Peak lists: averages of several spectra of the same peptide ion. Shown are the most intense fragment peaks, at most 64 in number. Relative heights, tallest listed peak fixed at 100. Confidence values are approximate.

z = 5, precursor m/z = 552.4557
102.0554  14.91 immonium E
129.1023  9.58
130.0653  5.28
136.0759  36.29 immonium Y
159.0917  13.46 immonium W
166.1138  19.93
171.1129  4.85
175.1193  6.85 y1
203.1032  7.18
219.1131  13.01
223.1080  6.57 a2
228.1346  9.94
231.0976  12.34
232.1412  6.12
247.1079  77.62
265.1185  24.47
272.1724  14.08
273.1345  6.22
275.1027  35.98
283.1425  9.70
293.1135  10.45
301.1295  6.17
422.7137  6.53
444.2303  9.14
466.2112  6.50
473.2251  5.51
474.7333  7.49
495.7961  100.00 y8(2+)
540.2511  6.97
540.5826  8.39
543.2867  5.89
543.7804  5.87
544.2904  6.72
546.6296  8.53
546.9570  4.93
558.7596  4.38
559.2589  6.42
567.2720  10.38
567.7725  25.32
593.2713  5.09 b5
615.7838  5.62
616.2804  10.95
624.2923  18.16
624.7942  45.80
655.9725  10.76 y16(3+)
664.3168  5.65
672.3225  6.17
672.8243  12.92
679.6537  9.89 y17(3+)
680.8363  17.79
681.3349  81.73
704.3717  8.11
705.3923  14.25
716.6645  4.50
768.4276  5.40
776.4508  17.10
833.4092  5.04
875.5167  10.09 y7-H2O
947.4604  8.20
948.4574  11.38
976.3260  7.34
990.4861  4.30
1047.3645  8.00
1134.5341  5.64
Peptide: YSGWVEASDNDEHYDPGKRITYR (60%)

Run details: Source species: Escherichia coli. Fragmentation was done with HCD.